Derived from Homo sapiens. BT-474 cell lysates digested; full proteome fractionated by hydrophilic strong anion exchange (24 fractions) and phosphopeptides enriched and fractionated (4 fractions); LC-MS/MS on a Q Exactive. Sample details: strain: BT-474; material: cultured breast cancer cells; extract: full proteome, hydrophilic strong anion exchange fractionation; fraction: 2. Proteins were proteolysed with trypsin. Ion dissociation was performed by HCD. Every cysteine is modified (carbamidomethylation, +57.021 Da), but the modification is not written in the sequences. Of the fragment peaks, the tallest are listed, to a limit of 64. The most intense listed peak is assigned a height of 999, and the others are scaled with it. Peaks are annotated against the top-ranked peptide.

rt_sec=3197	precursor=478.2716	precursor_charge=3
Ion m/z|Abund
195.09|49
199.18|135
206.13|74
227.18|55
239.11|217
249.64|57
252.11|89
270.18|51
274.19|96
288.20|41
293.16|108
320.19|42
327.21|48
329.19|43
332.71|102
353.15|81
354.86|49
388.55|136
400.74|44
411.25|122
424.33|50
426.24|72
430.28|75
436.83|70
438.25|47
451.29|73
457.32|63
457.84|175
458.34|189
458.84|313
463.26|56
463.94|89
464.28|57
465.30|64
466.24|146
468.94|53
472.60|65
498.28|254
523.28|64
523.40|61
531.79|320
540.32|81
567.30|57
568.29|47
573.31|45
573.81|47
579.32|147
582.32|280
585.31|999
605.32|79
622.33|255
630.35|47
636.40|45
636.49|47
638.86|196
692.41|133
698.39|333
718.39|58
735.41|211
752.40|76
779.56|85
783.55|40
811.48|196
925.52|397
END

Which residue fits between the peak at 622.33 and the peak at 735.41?
The spacing of 113.08 matches leucine or isoleucine (L/I), whose residue mass is 113.08.

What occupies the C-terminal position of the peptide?
It is arginine (R).

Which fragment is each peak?
199.18	int. LL-CO
206.13	y3++
227.18	int. LL
239.11	int. TH
249.64	y4++
252.11	int. HN
270.18	b2
274.19	y2
293.16	y5++
353.15	int. THN
354.86	y9+++
388.55	y10+++
411.25	y3
426.24	y11+++
463.26	y8++
466.24	int. LTHN
472.60	prec-NH3+++
498.28	y4
523.28	y9-NH3++
531.79	y9++
567.30	y5-H2O
568.29	y5-NH3
573.31	y10-H2O++
573.81	y10-H2O++ iso1
582.32	y10++
585.31	y5
622.33	b5
638.86	y11++
698.39	y6
718.39	b6-NH3
735.41	b6
811.48	y7
925.52	y8

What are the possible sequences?
[Carbamyl]-LLTHNLLSSHVR
Confidence: confident
Alternatives: none in contention